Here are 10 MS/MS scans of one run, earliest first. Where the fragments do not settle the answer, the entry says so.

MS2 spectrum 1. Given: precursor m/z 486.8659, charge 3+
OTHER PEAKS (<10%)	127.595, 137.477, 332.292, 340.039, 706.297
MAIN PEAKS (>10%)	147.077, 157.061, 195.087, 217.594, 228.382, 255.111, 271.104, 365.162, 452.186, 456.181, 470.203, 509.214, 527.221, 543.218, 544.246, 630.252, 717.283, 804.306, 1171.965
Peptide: HGSTSGQSSSSGQHD (99%)
Peak assignments:
m/z 271.104: y2
m/z 456.181: y4
m/z 543.218: y5
m/z 630.252: y6
m/z 717.283: y7
m/z 804.306: y8
m/z 195.087: b2
m/z 470.203: b5
m/z 527.221: b6
m/z 365.162: b4-H2O
m/z 452.186: b5-H2O
m/z 509.214: b6-H2O
m/z 255.111: b6-H2O(2+)

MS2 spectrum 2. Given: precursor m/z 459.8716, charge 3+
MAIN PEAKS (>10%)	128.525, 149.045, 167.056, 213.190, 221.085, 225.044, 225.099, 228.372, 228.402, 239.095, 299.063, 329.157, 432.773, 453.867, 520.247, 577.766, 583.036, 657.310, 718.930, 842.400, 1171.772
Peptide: HSSSHGQHGSGSGR (90%)
Peak assignments:
m/z 520.247: y6
m/z 657.310: y7
m/z 329.157: y7(2+)
m/z 842.400: y9
m/z 225.099: b2
m/z 453.867: parent-H2O(3+)

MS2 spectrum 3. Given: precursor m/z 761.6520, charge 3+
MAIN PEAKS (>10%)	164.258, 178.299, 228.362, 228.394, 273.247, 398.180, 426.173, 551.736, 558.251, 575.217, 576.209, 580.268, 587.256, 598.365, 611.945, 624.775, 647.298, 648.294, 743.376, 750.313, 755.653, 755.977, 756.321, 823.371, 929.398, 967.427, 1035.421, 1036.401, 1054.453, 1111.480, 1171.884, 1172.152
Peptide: SGSGHSSSYGQHGSGSGWSSSSGR (90%)
Peak assignments:
m/z 580.268: y6
m/z 823.371: y8
m/z 967.427: y10
m/z 1054.453: y11
m/z 1111.480: y12
m/z 624.775: y13(2+)
m/z 929.398: y19(2+)
m/z 426.173: b5
m/z 1035.421: b11
m/z 750.313: b17-H2O(2+)
m/z 398.180: a5
m/z 755.653: parent-H2O(3+)
m/z 755.977: parent-NH3(3+)

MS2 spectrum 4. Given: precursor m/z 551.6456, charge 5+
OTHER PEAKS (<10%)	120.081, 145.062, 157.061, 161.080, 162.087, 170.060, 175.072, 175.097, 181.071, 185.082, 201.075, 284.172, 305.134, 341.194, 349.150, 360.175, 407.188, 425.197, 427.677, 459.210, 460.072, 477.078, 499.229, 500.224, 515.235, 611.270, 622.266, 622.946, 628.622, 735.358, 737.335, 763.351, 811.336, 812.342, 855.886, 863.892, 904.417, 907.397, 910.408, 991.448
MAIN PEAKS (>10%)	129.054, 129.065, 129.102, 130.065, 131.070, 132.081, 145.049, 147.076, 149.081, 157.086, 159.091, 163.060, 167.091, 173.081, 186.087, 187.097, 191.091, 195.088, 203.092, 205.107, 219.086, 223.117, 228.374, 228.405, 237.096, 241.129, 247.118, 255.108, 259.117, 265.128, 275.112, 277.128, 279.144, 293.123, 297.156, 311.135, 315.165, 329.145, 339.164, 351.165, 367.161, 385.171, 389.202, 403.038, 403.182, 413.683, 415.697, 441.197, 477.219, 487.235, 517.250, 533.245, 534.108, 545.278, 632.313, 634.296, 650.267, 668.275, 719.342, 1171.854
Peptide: GQHGSGSGWSSSNGPHGSVSGQSSGFGHK (90%)
Peak assignments:
m/z 284.172: y2
m/z 341.194: y3
m/z 545.278: y5
m/z 632.313: y6
m/z 719.342: y7
m/z 360.175: y7(2+)
m/z 904.417: y9
m/z 991.448: y10
m/z 763.351: y16(2+)
m/z 863.892: y18(2+)
m/z 907.397: y19(2+)
m/z 634.296: y20(3+)
m/z 186.087: b2
m/z 668.275: b8
m/z 427.677: b9(2+)
m/z 129.102: y1-H2O
m/z 351.165: y7-H2O(2+)
m/z 415.697: y8-NH3(2+)
m/z 487.235: y10-H2O(2+)
m/z 305.134: b3-H2O
m/z 650.267: b8-H2O
m/z 120.081: imm(F)
m/z 159.091: imm(W)

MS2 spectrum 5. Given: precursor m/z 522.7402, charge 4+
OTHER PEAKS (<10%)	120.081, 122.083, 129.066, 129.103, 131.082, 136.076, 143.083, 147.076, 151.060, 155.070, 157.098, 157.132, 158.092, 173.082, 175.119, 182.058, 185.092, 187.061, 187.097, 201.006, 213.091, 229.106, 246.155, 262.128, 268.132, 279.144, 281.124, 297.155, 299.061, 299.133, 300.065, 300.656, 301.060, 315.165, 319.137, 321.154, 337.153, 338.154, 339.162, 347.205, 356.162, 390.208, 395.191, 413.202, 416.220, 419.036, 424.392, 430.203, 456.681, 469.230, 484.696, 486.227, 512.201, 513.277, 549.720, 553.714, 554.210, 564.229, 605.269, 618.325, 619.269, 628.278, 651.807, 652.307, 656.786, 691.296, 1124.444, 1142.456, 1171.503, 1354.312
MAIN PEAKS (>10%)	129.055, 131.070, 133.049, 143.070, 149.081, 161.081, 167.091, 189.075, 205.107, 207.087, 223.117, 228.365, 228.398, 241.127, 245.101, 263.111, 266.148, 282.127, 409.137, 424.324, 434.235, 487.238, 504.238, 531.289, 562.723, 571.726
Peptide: SSSDHHFNQ(deam)TIGSASPSTAR (80%); SSSDHHFN(deam)QTIGSASPSTAR (15%)
Peak assignments, assuming the first:
m/z 175.119: y1
m/z 246.155: y2
m/z 347.205: y3
m/z 434.235: y4
m/z 531.289: y5
m/z 266.148: y5(2+)
m/z 618.325: y6
m/z 456.681: b8(2+)
m/z 1142.456: b10
m/z 571.726: b10(2+)
m/z 628.278: b11(2+)
m/z 656.786: b12(2+)
m/z 158.092: y1-NH3
m/z 416.220: y4-H2O
m/z 513.277: y5-H2O
m/z 300.656: y6-H2O(2+)
m/z 512.201: b9-H2O(2+)
m/z 1124.444: b10-H2O
m/z 562.723: b10-H2O(2+)
m/z 619.269: b11-H2O(2+)
m/z 691.296: b13-H2O(2+)
m/z 147.076: a2
m/z 120.081: imm(F)

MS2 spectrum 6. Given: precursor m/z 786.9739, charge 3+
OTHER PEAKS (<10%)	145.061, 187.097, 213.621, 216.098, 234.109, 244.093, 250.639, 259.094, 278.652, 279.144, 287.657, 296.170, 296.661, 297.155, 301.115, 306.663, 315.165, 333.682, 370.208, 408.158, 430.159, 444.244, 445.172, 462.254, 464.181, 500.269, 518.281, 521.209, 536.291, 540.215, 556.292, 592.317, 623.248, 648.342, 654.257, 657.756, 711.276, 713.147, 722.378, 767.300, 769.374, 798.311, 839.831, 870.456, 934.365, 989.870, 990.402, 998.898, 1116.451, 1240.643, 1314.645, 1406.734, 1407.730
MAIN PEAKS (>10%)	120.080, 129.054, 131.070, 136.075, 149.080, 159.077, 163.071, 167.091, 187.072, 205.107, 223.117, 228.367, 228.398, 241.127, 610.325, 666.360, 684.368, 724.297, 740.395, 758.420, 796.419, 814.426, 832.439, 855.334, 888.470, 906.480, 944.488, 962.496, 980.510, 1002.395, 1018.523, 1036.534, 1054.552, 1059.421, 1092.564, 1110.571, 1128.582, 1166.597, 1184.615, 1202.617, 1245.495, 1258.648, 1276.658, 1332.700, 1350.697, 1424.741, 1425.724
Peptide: GGSGGSHGGGSGFGGESGGSYGGGEEASG (99%)
Peak assignments:
m/z 163.071: y2
m/z 234.109: y3
m/z 540.215: b7
m/z 654.257: b9
m/z 711.276: b10
m/z 798.311: b11
m/z 855.334: b12
m/z 1002.395: b13
m/z 1059.421: b14
m/z 1116.451: b15
m/z 1245.495: b16
m/z 623.248: b16(2+)
m/z 767.300: b20(2+)
m/z 934.365: b24(2+)
m/z 145.061: y2-H2O
m/z 216.098: y3-H2O
m/z 521.209: b14-H2O(2+)
m/z 657.756: b17-H2O(2+)
m/z 839.831: b21-H2O(2+)
m/z 989.870: b25-H2O(2+)
m/z 120.080: imm(F)
m/z 136.075: imm(Y)

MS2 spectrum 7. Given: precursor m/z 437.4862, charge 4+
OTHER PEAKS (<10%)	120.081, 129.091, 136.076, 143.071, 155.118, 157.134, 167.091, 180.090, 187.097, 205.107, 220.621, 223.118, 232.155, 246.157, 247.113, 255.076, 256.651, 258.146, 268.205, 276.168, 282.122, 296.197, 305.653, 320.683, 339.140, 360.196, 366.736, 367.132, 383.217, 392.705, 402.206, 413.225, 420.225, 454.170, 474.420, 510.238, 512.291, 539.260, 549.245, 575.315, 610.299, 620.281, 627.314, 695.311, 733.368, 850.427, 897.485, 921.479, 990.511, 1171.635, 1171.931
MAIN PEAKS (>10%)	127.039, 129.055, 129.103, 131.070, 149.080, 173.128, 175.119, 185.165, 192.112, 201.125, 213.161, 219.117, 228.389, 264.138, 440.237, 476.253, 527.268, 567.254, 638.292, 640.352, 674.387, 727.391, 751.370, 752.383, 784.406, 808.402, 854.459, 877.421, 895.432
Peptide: VLGGDHSLAIGSISGHAR (99%)
Peak assignments:
m/z 175.119: y1
m/z 246.157: y2
m/z 383.217: y3
m/z 192.112: y3(2+)
m/z 440.237: y4
m/z 220.621: y4(2+)
m/z 527.268: y5
m/z 264.138: y5(2+)
m/z 640.352: y6
m/z 320.683: y6(2+)
m/z 727.391: y7
m/z 784.406: y8
m/z 392.705: y8(2+)
m/z 897.485: y9
m/z 213.161: b2
m/z 850.427: b9
m/z 510.238: y5-NH3
m/z 476.253: y10-NH3(2+)
m/z 185.165: a2
m/z 173.128: internal SL-CO
m/z 201.125: internal SL
m/z 258.146: internal IGS
m/z 282.122: internal SGH

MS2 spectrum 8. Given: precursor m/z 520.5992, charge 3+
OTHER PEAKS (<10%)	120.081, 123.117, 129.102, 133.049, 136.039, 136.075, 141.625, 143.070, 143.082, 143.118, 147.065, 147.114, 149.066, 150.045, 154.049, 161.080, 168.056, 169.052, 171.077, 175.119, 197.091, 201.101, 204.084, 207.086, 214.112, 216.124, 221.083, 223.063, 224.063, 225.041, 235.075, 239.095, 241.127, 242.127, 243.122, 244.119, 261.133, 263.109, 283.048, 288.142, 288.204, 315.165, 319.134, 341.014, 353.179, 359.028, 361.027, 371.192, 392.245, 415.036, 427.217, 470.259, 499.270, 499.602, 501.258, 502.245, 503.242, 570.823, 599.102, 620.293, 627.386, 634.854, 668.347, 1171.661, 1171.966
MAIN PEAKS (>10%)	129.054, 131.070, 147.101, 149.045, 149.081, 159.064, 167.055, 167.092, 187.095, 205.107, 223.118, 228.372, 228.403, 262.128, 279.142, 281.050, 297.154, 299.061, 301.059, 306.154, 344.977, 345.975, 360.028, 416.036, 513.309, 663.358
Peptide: SM(ox)GQDLERPLELR (85%)
Peak assignments:
m/z 175.119: y1
m/z 288.204: y2
m/z 627.386: y5
m/z 392.245: y6(2+)
m/z 513.309: y8(2+)
m/z 570.823: y9(2+)
m/z 634.854: y10(2+)
m/z 663.358: y11(2+)
m/z 235.075: b2
m/z 171.077: b2-CH4SO
m/z 499.270: parent-CH4SO(3+)
m/z 499.602: parent-CH4SO(3+)+i

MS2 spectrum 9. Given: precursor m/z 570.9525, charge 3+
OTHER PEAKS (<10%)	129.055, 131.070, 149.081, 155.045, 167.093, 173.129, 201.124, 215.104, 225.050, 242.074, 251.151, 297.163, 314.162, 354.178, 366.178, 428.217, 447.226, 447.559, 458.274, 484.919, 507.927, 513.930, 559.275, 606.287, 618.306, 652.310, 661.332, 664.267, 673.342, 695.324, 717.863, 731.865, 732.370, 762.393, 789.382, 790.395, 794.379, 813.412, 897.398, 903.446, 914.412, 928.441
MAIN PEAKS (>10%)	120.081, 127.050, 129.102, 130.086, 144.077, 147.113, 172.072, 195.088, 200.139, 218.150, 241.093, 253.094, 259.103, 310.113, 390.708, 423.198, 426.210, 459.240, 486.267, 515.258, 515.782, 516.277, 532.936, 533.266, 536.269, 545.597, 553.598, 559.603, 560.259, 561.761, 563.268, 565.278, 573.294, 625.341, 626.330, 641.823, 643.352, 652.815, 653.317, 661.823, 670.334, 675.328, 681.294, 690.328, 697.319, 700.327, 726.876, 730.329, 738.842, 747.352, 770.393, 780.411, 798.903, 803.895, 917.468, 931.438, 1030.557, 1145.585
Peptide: AEFFADIALAPM(ox)EAAK (30%)
Peak assignments:
m/z 147.113: y1
m/z 218.150: y2
m/z 917.468: y9
m/z 459.240: y9(2+)
m/z 1030.557: y10
m/z 515.782: y10(2+)
m/z 1145.585: y11
m/z 573.294: y11(2+)
m/z 681.294: b6
m/z 794.379: b7
m/z 129.102: y1-H2O
m/z 130.086: y1-NH3
m/z 200.139: y2-H2O
m/z 201.124: y2-NH3
m/z 673.342: y13-H2O(2+)
m/z 565.278: parent-NH3(3+)
m/z 120.081: imm(F)

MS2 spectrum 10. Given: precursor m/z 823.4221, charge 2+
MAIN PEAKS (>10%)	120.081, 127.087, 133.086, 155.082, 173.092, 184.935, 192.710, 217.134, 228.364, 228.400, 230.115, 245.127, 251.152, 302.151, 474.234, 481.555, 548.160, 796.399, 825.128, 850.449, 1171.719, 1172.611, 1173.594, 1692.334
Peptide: GPYPPGPLAPPQPFGPG (90%)
Peak assignments:
m/z 173.092: y2
m/z 230.115: y3
m/z 474.234: y5
m/z 796.399: y8
m/z 155.082: b2
m/z 850.449: b9
m/z 1172.611: b12
m/z 127.087: a2
m/z 217.134: internal PF-CO
m/z 245.127: internal PF
m/z 302.151: internal PFG
m/z 120.081: imm(F)

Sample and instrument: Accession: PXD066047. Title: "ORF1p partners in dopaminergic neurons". Organisms in this study: Homo sapiens and Mus musculus. The study identifies protein partners of endogenous LINE-1 ORF1p in differentiated dopaminergic neurons (human LUHMES and mouse MN9D) by immunoprecipitation with ORF1p antibodies versus rabbit IgG control, followed by quantitative LC-MS/MS. Lysates of differentiated neurons immunoprecipitated with antibody-coupled magnetic beads (ORF1p or IgG), on-bead trypsin/LysC digestion, C18 StageTip cleanup; nanoLC C18 50 cm, Orbitrap Exploris 480, DDA (LUHMES) or DIA (MN9D). Conditions of this sample: material: differentiated dopaminergic neurons. Digestion was done with trypsin. Instrument = Orbitrap Exploris 480; fragmentation = HCD.